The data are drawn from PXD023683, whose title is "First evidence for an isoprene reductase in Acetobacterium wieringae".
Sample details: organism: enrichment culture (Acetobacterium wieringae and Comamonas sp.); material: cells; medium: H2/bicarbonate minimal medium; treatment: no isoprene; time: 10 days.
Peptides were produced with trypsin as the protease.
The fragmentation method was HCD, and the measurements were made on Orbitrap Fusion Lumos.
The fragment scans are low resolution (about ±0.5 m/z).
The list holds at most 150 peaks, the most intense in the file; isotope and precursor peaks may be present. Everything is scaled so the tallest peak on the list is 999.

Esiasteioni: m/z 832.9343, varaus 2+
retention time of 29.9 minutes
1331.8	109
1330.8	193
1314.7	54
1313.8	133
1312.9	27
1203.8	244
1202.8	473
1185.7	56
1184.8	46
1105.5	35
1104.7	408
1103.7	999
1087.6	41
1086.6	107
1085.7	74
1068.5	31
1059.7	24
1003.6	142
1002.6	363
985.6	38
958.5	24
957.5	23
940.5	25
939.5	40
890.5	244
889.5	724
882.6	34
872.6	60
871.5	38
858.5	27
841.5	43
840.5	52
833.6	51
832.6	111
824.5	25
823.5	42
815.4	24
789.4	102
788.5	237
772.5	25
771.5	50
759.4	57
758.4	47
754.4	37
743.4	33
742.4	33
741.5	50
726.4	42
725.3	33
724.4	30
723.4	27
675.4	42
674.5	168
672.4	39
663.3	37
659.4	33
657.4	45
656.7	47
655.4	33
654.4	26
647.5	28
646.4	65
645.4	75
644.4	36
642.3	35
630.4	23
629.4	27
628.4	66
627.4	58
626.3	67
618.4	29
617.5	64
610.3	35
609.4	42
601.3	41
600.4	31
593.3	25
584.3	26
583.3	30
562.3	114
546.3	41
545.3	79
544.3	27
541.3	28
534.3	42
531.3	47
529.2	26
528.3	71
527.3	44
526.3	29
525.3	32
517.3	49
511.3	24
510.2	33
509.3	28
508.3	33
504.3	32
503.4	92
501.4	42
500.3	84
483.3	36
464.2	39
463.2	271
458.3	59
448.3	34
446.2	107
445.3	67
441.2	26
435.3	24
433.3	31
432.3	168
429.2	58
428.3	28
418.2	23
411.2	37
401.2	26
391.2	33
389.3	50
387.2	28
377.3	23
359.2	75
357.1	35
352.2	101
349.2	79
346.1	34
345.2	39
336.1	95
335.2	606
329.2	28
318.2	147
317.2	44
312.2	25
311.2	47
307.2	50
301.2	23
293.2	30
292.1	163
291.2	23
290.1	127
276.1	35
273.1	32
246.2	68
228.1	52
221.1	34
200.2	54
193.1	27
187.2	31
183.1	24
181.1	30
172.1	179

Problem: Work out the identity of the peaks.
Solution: y2 +VK (246.2), y3 +V (345.2), y4 +S (432.3), y5 +A (503.4), y6 +N (617.5), y7 +G (674.5), y8 +N (788.5), y9 +T (889.5), y10 +I (1002.6), y11 +T (1103.7), y12 +V (1202.8), y13 +Q (1330.8), b2 +NG (172.1), b3 +Y (335.2), b4 +Q (463.2), b5 +V (562.3), b6 +T (663.3), y9-H2O (871.5), y10-NH3 (985.6), y11-NH3 (1086.6), y12-H2O (1184.8), y12-NH3 (1185.7), y13-NH3 (1313.8), b3-H2O (317.2), b3-NH3 (318.2), b4-NH3 (446.2), b5-H2O (544.3), b5-NH3 (545.3), b6-H2O (645.4), b7-H2O (758.4), b7-NH3 (759.4), a3 (307.2), a4 (435.3), a5 (534.3), y4 13C (433.3), b4 13C (464.2), y5 13C (504.3), y6 13C (618.4), y7 13C (675.4), y8 13C (789.4), y9 13C (890.5), y10 13C (1003.6), y11-NH3 13C (1087.6), y11 13C (1104.7), y12 13C (1203.8), y13-NH3 13C (1314.7), y13 13C (1331.8)

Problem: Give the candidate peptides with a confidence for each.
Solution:
1. NGYQVTITNGNASVVK, 99%

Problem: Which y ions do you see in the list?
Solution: y2, y3, y4, y5, y6, y7, y8, y9, y10, y11, y12 and y13.

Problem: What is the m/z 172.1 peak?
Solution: mz=172.1; ion=b2; description=the first 2 residues (NG), charge 1+

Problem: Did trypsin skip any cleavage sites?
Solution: Zero.

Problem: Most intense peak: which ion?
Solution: The ion y11 accounts for m/z 1103.7: the last 11 residues (TITNGNASVVK), charge 1+.